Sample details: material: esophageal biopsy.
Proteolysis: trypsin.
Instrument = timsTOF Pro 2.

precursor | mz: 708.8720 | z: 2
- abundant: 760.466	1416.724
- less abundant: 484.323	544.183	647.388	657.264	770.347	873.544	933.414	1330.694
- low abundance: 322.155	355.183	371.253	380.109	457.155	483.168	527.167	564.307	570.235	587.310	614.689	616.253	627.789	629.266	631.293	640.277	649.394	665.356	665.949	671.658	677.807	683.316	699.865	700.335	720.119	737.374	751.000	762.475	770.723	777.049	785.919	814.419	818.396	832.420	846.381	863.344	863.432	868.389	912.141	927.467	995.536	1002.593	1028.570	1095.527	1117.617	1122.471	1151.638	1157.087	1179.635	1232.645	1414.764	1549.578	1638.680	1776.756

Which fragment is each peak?
484.323 (y4), 647.388 (y5 +Y), 760.466 (y6 +L), 873.544 (y7 +L), 1002.593 (y8 +E), 1117.617 (y9 +D), 1232.645 (y10 +D), 665.356 (y11^2+ +P), 544.183 (b5), 657.264 (b6 +L), 770.347 (b7 +L), 933.414 (b8 +Y), 699.865 (precursor-H2O^2+), 1416.724 (precursor), 457.155 (internal-PDDE), 570.235 (internal-PDDEL), 683.316 (internal-PDDELL)

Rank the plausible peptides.
* SPDDELLYLPVR | firm, 99%

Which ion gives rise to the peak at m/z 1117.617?
m/z 1117.617 represents y9, namely the last 9 residues (DELLYLPVR), charge 1+.

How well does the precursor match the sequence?
Theoretical m/z 708.8721; mass error -0.1 ppm.

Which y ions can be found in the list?
y4, y5, y6, y7, y8, y9, y10 and y11.

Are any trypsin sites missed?
There are none.